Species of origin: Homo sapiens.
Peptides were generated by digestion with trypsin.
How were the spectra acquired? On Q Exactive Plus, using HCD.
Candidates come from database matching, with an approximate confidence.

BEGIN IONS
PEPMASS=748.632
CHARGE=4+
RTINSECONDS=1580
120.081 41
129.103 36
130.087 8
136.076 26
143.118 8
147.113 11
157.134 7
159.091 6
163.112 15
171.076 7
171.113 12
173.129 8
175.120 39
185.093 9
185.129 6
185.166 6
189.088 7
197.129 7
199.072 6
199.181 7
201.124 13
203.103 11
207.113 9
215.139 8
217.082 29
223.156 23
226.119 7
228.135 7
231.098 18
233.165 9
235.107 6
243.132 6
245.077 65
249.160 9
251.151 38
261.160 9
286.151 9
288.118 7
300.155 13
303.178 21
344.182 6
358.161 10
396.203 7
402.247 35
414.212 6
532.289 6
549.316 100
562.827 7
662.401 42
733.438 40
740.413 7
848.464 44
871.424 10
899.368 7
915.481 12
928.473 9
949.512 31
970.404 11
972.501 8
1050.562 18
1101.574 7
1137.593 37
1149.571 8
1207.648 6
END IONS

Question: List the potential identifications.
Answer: HLYKELMGPWNKDEISTTDAIFVQR (prob. 99%)

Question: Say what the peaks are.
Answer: Imm-F at 120.081; Imm-Y at 136.076; int AI-CO at 157.134; Imm-W at 159.091; int ST-H2O at 171.076; int IS-CO at 173.129; y1 at 175.120; int TT-H2O at 185.093; int AI at 185.129; int ST at 189.088; int TD-H2O at 199.072; int IS at 201.124; int TT at 203.103; int TD at 217.082; a2 at 223.156; int VQ at 228.135; int IF-CO at 233.165; int DE at 245.077; b2 at 251.151; int IF at 261.160; y2-NH3 at 286.151; int TDA at 288.118; int DAI at 300.155; y2 at 303.178; int DEI at 358.161; b3-H2O at 396.203; y3 at 402.247; b3 at 414.212; y4-NH3 at 532.289; y4 at 549.316; y5 at 662.401; y6 at 733.438; y7 at 848.464; b14²⁺ at 871.424; b7 at 915.481; y8 at 949.512; b8 at 972.501; y9 at 1050.562; y10 at 1137.593

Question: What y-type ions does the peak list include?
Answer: y1, y2, y3, y4, y5, y6, y7, y8, y9 and y10.

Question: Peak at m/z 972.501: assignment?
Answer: That's b8 at m/z 972.501, in other words the first 8 residues (HLYKELMG), charge 1+.